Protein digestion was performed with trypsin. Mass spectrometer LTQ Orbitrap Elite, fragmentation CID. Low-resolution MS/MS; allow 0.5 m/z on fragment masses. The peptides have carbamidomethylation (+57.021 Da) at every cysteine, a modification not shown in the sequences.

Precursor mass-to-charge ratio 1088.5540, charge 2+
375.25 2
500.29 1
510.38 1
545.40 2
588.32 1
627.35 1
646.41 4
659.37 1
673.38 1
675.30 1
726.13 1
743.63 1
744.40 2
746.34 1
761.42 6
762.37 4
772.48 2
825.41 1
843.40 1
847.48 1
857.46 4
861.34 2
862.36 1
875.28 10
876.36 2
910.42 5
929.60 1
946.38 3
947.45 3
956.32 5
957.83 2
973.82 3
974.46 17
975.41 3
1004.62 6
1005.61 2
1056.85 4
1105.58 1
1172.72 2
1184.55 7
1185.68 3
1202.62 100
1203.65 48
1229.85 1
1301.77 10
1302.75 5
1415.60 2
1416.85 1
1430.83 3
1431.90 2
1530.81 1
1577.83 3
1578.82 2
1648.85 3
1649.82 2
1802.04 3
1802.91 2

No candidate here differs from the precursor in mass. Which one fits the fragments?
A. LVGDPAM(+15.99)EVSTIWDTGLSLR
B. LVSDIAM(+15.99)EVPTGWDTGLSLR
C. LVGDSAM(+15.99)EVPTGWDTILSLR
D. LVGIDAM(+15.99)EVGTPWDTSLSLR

The peptide is LVSDIAM(+15.99)EVPTGWDTGLSLR (B). The b and y ions that match come to 10 for A, 20 for B, 3 for C and 3 for D.

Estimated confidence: 99%
What each peak is: 375.25 -> y3 +SLR | 545.40 -> y5 +GL | 646.41 -> y6 +T | 761.42 -> y7 +D | 947.45 -> y8 +W | 1004.62 -> y9 +G | 1202.62 -> y11 +PT | 1301.77 -> y12 +V | 1430.83 -> y13 +E | 1577.83 -> y14 +M(+15.99) | 1648.85 -> y15 +A | 875.28 -> b8 | 974.46 -> b9 +V | 1415.60 -> b13 | 1802.04 -> b17 | 1184.55 -> y11-H2O | 857.46 -> b8-H2O | 956.32 -> b9-H2O | 946.38 -> a9 | 876.36 -> b8 13C | 975.41 -> b9 13C | 1005.61 -> y9 13C | 1203.65 -> y11 13C | 1302.75 -> y12 13C | 1431.90 -> y13 13C | 1578.82 -> y14 13C | 1649.82 -> y15 13C | 1802.91 -> b17 13C